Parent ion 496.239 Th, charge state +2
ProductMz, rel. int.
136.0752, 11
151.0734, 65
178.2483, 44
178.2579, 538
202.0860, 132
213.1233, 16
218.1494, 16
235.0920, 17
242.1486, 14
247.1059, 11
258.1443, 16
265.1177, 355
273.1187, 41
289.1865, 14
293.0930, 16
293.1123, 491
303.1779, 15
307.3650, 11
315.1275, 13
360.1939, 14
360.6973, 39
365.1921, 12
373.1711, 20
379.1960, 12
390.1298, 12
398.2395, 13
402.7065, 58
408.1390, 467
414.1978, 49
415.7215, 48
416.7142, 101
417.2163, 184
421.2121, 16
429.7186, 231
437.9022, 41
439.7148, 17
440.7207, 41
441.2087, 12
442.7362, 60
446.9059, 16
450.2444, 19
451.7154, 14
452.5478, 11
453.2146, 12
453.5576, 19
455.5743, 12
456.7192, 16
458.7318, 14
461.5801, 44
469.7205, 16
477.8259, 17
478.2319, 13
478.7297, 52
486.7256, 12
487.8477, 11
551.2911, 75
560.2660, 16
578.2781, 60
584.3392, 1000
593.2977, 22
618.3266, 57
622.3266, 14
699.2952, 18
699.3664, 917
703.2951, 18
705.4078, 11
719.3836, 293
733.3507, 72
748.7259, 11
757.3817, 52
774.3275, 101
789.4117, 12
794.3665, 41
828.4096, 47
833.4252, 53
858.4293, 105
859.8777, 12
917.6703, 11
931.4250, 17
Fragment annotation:
136.0752 imm. Y
218.1494 y2
265.1177 a2
289.1865 y3
293.1123 b2
390.1298 b3-H2O
398.2395 int(PTAK)
408.1390 b3
451.7154 b8^2
584.3392 y6
699.3664 y7
703.2951 b6
774.3275 b7
828.4096 y8
Putative peptide: YEDPPTAKA (prob. 99%)
Mods: none
Protein: RNA-binding protein EWS (EWSR1, Q01844)
Location: 417-425
Observed mass: 990.463 Da
Stretches of unproven order: P4-T6
Probably mixed in: ASNPATFQR, 2+, precursor 496.25. Ions: b3 273.1187, y2 303.1779, b5 441.2087, y3 450.2444, y4 551.2911, y5 622.3266, y6 719.3836, y7 833.4252

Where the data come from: organism=Homo sapiens. Immunopeptidomics atlas of medulloblastoma: HLA class I and class II peptides were immunoprecipitated from tumors of patients and sequenced by LC-MS/MS to find tumor-associated antigens, compared against a benign immunopeptidome database and integrated with transcriptomic and epigenetic data. Each tumor gives HLA class I and, for some, class II eluates, often with repeated injections. Sample details: material: brain tumor tissue; clinical group: medulloblastoma; extract: HLA class I immunoprecipitation (W6/32). Take into account that no protease digestion was applied to these peptides. Precursors were fragmented using CID; instrument: Orbitrap Fusion Lumos.